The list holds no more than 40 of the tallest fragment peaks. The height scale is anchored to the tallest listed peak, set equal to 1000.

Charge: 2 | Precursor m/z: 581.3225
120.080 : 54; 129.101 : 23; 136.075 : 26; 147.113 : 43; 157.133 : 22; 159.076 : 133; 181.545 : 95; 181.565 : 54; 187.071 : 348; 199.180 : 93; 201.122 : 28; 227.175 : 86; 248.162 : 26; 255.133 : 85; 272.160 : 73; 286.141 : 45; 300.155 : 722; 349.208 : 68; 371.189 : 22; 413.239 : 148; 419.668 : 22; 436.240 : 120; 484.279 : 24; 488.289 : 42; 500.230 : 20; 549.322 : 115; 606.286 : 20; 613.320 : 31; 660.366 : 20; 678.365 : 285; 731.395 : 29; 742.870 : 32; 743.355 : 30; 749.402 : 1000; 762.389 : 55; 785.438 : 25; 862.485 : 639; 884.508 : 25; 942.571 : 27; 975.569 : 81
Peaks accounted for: 129.101 [y_1-H2O] | 147.113 [y_1] | 159.076 [a_2] | 187.071 [b_2] | 199.180 [int. LL-CO] | 201.122 [int. LS] | 227.175 [int. LL] | 248.162 [y_2] | 272.160 [a_3] | 300.155 [b_3] | 349.208 [y_3] | 413.239 [b_4] | 436.240 [y_4] | 484.279 [b_5] | 488.289 [y_9++] | 549.322 [y_5] | 613.320 [b_6] | 678.365 [y_6] | 731.395 [y_7-H2O] | 749.402 [y_7] | 862.485 [y_8] | 975.569 [y_9]
Candidate peptides:
1. DALLAELSTTK	firm, 99%
Formula: C50H88N12O19; Precursor mass error: +1.4 ppm; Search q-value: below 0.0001; Protein: Early endosome antigen 1 (Eea1, Q8BL66); Position in protein: 849-859; Taxon: Mus musculus; Neutral mass: 1160.630 Da; Residues whose order the peaks leave open: D1-A2

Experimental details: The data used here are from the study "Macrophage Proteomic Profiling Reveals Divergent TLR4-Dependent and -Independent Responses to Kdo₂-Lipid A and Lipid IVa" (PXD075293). The sample was obtained from Mus musculus. Experimental condition: strain: immortalized bone-marrow-derived macrophages (iBMDM); material: cells; genotype: wild type; treatment: Pam3CSK4 priming then transfected Kdo2-lipid A (double stimulation); time: 6 h priming then 24 h transfection. Protease for the digest: trypsin. Instrument: LTQ Orbitrap Elite (fragmentation by HCD).